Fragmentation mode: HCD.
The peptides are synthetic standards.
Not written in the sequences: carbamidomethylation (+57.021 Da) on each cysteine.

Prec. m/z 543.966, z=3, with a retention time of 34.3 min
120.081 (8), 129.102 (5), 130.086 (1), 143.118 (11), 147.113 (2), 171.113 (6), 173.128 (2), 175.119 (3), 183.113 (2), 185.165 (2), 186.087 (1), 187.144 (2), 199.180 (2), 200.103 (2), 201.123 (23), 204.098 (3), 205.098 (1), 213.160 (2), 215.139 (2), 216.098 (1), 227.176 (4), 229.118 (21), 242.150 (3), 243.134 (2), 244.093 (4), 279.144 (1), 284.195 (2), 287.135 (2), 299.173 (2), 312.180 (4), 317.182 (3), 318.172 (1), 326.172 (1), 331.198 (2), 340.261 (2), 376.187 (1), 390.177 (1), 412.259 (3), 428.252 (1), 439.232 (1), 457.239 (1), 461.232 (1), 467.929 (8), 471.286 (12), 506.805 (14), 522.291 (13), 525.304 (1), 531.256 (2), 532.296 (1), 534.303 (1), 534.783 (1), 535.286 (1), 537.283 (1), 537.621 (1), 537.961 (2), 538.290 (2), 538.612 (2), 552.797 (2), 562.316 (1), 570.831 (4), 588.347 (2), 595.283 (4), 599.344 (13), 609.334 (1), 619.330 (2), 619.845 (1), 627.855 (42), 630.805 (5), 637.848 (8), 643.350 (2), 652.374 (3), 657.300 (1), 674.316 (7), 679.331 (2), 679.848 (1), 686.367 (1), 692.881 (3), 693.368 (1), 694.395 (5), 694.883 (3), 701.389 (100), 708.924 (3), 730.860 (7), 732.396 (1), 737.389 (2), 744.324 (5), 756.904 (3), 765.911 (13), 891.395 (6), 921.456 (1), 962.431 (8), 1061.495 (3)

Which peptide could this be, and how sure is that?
{"VEFGGQAGLAAAGLRGR": "high, 99%"}

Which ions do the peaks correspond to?
imm F (120.081), int(GL-CO) (143.118), int(GL) (171.113), y1+ (175.119), int(GQ) (186.087), int(QA) (200.103), a2+ (201.123), int(FG) (205.098), b2+ (229.118), int(AGL) (242.150), b3+ (376.187), int(FGGQ) (390.177), y15+++ (467.929), y10++ (471.286), y11++ (506.805), precursor-H2O+++ (537.961), precursor-NH3+++ (538.290), y12-NH3++ (562.316), y12++ (570.831), y13++ (599.344), y14++ (627.855), y15-NH3++ (692.881), y15++ (701.389), y16-H2O++ (756.904), y16++ (765.911)